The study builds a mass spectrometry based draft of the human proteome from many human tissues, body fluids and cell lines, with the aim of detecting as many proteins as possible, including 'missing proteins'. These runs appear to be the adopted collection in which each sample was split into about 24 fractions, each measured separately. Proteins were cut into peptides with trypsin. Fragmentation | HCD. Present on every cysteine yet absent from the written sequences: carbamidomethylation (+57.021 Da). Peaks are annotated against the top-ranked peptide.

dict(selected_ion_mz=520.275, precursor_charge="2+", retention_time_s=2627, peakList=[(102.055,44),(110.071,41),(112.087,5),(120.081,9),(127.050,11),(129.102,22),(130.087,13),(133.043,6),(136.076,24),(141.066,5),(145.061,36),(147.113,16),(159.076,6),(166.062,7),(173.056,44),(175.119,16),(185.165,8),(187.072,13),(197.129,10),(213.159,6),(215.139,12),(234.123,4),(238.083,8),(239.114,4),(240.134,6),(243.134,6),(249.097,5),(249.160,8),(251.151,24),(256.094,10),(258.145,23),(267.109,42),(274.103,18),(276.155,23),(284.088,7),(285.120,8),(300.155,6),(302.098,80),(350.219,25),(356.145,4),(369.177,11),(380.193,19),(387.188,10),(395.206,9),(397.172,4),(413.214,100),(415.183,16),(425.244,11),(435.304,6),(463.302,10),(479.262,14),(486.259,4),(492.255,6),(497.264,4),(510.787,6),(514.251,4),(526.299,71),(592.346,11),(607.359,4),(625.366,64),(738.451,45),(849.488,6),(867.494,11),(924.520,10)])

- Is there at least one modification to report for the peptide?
  Yes. Modification list: deamidation on N1.

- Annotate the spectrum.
  - 147.11: y1 +K
- 276.16: y2 +E
- 413.21: y3 +H
- 526.30: y4 +I
- 625.37: y5 +V
- 738.45: y6 +L
- 867.49: y7 +E
- 924.52: y8 +G
- 173.06: b2 +N[Deamidated]G
- 302.10: b3 +E
- 415.18: b4 +L
- 514.25: b5 +V
- 129.10: y1-H2O
- 130.09: y1-NH3
- 258.15: y2-H2O
- 395.21: y3-H2O
- 607.36: y5-H2O
- 849.49: y7-H2O
- 425.24: y7-H2O²⁺
- 284.09: b3-H2O
- 397.17: b4-H2O
- 145.06: a2
- 274.10: a3
- 387.19: a4
- 486.26: a5
- 159.08: int(GE-CO)
- 185.17: int(LV-CO)
- 187.07: int(GE)
- 213.16: int(LV)
- 215.14: int(EL-CO)
- 239.11: int(HE-CO)
- 243.13: int(EL)
- 249.10: int(HE-H2O)
- 251.15: int(IH)
- 267.11: int(HE)
- 300.16: int(GEL)
- 350.22: int(VIH)
- 380.19: int(IHE)
- 463.30: int(LVIH)
- 479.26: int(VIHE)
- 102.06: imm(E)
- 110.07: imm(H)

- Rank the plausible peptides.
  N[Deamidated]GELVIHEK
How sure: 99%

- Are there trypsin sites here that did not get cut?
  No missed sites.

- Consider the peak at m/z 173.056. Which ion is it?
  That peak, m/z 173.056, is b2: the first 2 residues (NG), charge 1+.